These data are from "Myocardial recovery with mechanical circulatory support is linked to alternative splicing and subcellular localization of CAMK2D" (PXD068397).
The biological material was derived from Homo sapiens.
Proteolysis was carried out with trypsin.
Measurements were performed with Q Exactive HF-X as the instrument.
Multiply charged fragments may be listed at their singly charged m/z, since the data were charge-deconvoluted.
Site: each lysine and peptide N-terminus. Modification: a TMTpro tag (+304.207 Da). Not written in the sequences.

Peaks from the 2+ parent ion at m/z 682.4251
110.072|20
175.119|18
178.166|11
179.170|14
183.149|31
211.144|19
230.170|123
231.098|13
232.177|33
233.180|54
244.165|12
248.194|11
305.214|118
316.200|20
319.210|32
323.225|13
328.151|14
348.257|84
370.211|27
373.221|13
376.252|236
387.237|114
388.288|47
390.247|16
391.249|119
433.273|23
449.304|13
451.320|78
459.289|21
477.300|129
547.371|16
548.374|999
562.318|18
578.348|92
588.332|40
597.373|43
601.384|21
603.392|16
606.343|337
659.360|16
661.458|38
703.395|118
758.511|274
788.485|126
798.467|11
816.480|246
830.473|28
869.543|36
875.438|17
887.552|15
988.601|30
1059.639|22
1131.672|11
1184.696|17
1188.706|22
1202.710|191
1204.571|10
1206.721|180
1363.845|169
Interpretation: ATEPLPK, 99%
Mass error: -0.8 ppm | Intensity explained: 71% | Bond coverage: 6 of 6 | Species: Homo sapiens | Measured neutral mass: 1362.836 Da | Order not fixed by the main ion series: none
Fragment matches: {"183.15": "internal-PL-CO", "211.14": "internal-PL", "231.10": "internal-TE", "305.21": "whole tag", "328.15": "internal-TEP", "348.26": "a1+", "376.25": "b1+", "449.30": "a2+", "451.32": "y1+", "459.29": "b2-H2O+", "477.30": "b2+", "548.37": "y2+", "578.35": "a3+", "588.33": "b3-H2O+", "606.34": "b3+", "661.46": "y3+", "703.40": "b4+", "758.51": "y4+", "788.49": "a5+", "798.47": "b5-H2O+", "816.48": "b5+", "869.54": "y5-H2O+", "887.55": "y5+", "988.60": "y6+", "1363.85": "prec+"}